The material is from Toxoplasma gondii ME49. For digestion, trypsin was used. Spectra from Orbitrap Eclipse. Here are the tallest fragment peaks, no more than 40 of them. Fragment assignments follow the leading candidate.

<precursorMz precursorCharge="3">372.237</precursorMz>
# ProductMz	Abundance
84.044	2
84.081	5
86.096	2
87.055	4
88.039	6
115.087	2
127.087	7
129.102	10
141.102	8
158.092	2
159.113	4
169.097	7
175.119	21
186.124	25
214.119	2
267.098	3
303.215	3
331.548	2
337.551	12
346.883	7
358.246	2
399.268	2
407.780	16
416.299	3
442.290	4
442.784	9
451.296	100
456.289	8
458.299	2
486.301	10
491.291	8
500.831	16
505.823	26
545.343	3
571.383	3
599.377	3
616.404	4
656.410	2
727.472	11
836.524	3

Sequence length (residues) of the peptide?
Length: 9 residues.

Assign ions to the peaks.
{"y1": 175.119, "y2": 303.215, "y3": 416.299, "y4": 545.343, "y5^2": 358.246, "y6^2": 407.780, "y7^2": 451.296, "y8^2": 500.831, "b2": 214.119, "y1-NH3": 158.092, "y7-H2O^2": 442.290, "y7-NH3^2": 442.784, "a1": 87.055, "a2": 186.124, "imm E-H2O": 84.044, "imm K-NH3": 84.081, "imm L/I": 86.096}

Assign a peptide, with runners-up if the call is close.
1. NVSVK[Trimethyl]ELKR: 90%

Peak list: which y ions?
y1, y2, y3, y4, y5, y6, y7 and y8.

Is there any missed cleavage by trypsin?
1 in total, after K8.